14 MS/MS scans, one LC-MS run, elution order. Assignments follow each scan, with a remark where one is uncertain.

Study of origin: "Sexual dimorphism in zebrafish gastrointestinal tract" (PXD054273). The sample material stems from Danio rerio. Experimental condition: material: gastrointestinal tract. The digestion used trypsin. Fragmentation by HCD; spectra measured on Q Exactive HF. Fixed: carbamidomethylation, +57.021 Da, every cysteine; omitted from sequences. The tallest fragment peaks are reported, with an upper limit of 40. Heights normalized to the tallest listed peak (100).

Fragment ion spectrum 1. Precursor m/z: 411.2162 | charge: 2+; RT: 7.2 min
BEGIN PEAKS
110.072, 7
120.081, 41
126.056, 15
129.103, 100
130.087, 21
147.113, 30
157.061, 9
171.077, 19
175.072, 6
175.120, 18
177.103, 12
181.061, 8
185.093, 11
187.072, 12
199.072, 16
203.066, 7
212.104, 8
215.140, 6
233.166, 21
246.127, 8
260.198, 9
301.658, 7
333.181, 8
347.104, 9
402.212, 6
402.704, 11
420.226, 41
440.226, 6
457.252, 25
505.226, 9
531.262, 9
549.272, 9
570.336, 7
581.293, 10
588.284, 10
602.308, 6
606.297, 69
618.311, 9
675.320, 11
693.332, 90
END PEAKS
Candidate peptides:
  KSWSSAR, probability 95%
Cleavages seen: 5 of 6; Observed mass: 820.418 Da
Fragment matches: 175.120 = y1, 333.181 = y3, 402.212 = b3, 402.704 = p-NH3++, 420.226 = y4, 588.284 = y5-H2O, 606.297 = y5, 675.320 = y6-H2O, 693.332 = y6

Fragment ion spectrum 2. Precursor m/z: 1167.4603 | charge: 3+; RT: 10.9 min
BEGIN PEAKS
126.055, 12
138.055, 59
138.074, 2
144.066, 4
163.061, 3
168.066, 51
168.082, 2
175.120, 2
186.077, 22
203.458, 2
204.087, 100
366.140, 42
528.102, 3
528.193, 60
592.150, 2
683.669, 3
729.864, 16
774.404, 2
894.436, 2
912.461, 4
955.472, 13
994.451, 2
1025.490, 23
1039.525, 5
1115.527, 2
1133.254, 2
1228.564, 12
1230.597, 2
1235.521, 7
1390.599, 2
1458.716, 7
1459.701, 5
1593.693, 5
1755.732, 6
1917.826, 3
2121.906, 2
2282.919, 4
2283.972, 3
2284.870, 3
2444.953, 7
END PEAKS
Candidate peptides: unidentified
Observed mass: 3499.359 Da

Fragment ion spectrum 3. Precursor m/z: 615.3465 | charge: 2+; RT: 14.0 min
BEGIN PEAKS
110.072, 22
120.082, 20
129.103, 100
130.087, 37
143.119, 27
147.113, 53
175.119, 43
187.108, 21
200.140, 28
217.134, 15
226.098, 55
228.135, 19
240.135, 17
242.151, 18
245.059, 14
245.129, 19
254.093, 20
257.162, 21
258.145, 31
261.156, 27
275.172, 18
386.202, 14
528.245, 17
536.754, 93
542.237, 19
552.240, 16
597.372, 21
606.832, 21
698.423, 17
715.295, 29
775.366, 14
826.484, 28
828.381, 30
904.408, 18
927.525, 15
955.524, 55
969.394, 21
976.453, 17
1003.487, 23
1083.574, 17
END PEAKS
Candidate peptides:
  VRDILTQEQK, probability 90%
Cleavages seen: 5 of 9; Observed mass: 1228.678 Da
Fragment matches: 129.103 = y1-H2O, 130.087 = y1-NH3, 147.113 = y1, 257.162 = y2-H2O, 258.145 = y2-NH3, 275.172 = y2, 386.202 = y3-H2O, 597.372 = b5, 606.832 = p-NH3++, 698.423 = b6, 826.484 = b7, 927.525 = a8, 955.524 = b8, 1083.574 = b9

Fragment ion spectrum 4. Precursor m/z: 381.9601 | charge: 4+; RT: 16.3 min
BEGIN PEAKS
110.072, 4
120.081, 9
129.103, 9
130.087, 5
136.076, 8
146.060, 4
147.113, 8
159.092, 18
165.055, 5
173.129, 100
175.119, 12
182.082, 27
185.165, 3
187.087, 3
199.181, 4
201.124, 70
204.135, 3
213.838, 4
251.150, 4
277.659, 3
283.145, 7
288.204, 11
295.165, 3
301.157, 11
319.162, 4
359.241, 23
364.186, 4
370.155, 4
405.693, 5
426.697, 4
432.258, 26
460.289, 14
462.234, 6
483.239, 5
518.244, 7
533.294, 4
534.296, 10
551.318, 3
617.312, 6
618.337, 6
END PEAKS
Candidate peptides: unassigned
Observed mass: 1523.811 Da

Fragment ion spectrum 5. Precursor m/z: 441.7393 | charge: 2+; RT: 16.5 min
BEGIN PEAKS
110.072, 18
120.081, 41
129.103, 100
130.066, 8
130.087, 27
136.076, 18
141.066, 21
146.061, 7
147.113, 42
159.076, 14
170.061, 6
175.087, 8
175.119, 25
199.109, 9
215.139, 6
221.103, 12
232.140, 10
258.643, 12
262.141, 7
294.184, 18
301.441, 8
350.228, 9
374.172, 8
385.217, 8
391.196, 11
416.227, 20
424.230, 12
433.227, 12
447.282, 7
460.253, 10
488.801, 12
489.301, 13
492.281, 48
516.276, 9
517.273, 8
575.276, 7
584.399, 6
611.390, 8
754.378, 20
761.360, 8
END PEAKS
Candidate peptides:
  KFDPTFK, probability 70%
Observed mass: 881.464 Da
Fragment matches: 120.081 = imm F, 129.103 = y1-H2O, 130.087 = y1-NH3, 147.113 = y1, 294.184 = y2, 374.172 = b3-NH3, 391.196 = b3, 433.227 = p-NH3++, 492.281 = y4, 754.378 = y6

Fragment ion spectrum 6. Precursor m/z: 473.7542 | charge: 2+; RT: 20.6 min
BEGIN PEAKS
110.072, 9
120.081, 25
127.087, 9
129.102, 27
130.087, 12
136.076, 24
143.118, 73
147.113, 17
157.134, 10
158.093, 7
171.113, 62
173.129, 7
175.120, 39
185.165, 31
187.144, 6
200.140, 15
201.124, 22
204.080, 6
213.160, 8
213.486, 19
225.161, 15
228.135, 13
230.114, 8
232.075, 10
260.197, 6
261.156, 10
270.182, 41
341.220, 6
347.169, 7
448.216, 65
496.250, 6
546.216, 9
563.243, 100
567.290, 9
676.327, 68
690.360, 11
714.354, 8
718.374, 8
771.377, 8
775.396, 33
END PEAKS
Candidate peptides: unassigned
Observed mass: 945.494 Da

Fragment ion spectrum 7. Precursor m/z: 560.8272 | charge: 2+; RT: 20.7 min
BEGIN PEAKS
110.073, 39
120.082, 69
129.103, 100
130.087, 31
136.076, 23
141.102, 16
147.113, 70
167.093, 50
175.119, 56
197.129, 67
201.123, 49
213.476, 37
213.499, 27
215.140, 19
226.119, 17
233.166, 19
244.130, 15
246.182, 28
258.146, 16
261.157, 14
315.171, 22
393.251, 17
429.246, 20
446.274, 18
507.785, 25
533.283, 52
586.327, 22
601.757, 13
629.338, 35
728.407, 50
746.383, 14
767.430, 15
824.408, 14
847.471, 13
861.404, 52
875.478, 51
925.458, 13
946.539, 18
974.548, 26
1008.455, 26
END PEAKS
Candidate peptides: no peptide assigned
Observed mass: 1119.640 Da

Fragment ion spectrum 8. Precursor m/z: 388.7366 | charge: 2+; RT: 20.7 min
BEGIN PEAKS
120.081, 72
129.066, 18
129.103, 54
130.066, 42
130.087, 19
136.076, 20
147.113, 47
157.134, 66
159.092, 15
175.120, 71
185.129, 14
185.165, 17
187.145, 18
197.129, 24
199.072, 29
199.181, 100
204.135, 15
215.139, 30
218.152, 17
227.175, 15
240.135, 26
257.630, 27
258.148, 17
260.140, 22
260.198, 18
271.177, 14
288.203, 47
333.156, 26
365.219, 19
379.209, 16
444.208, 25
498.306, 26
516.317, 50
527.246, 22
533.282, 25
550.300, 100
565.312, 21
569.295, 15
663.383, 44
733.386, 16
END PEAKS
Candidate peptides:
  IIANFAK, probability 95%
Cleavages seen: 6 of 6; Observed mass: 775.459 Da
Fragment matches: 120.081 = imm F, 129.103 = y1-H2O, 130.087 = y1-NH3, 147.113 = y1, 199.181 = a2, 218.152 = y2, 227.175 = b2, 240.135 = y4++, 333.156 = internal-ANF, 365.219 = y3, 550.300 = y5, 663.383 = y6

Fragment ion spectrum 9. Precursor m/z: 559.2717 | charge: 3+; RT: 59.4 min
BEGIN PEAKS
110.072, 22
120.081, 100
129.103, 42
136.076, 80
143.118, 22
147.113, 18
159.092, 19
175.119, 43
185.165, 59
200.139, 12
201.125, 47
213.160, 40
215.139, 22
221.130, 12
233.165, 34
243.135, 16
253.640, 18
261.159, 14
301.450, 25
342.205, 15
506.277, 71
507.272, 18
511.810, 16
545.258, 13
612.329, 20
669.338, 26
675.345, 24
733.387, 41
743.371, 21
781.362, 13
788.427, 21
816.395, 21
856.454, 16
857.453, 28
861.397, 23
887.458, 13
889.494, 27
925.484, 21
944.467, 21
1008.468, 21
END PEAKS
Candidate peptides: no confident match
Observed mass: 1674.793 Da

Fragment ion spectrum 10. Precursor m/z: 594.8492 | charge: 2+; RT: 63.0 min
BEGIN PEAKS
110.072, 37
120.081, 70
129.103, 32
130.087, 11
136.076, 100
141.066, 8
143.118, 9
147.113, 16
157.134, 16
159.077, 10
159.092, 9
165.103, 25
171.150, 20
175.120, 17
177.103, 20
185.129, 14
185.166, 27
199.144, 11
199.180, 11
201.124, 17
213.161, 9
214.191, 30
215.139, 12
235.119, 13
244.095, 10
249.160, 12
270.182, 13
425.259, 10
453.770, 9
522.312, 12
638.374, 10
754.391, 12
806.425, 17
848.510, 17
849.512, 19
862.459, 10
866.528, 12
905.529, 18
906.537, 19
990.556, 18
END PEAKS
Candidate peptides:
  VVALFHLAYR, probability 60%
Observed mass: 1187.684 Da
Fragment matches: 110.072 = imm H, 120.081 = imm F, 136.076 = imm Y, 157.134 = internal-AL-CO, 171.150 = a2, 175.120 = y1, 185.129 = internal-AL, 199.144 = b2, 270.182 = b3, 522.312 = y4, 806.425 = y6, 990.556 = y8

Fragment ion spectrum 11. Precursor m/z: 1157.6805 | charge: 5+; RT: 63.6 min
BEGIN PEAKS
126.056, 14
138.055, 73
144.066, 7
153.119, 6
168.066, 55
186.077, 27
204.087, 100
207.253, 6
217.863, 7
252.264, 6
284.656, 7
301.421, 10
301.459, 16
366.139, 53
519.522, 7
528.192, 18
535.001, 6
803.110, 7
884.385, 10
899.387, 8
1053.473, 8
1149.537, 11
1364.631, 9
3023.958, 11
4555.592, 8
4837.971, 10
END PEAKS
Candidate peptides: no confident match
Observed mass: 5783.366 Da

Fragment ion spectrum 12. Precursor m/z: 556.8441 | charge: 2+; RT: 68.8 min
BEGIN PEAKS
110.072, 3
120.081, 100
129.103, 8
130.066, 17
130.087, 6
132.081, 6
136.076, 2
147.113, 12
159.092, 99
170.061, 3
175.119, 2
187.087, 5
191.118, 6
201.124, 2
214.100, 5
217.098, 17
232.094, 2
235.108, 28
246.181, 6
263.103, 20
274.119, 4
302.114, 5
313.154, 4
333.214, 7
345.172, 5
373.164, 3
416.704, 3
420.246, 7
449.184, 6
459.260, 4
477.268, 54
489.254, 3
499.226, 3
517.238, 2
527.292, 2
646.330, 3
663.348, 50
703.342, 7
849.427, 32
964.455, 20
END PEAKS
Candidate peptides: no confident match
Observed mass: 1111.674 Da
Part of the spectrum fits: FDWWGSSVK, charge 2, m/z 556.26; its peaks: 147.113 = y1, 246.181 = y2, 263.103 = b2, 333.214 = y3, 420.246 = y4, 449.184 = b3, 477.268 = y5, 663.348 = y6, 849.427 = y7, 964.455 = y8

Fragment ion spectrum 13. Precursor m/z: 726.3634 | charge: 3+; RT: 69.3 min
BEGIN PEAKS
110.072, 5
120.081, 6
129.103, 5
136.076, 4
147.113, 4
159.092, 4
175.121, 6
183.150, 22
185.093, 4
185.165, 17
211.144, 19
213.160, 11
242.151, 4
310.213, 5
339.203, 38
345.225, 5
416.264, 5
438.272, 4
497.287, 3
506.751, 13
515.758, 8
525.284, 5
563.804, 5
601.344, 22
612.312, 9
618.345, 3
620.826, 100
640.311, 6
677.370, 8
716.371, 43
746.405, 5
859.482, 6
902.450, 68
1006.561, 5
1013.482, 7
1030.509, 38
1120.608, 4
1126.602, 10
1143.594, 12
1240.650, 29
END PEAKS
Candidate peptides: not identified
Observed mass: 2176.068 Da

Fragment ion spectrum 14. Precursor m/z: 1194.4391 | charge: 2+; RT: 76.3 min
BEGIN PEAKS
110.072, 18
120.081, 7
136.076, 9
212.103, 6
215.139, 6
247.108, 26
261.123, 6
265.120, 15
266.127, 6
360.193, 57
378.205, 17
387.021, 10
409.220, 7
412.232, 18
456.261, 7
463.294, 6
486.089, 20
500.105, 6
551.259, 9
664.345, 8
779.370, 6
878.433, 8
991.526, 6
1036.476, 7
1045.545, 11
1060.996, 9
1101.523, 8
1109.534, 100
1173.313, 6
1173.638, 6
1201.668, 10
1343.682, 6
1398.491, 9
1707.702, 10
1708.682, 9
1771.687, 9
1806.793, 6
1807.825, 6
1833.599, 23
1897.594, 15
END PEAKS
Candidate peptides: unassigned
Observed mass: 2386.864 Da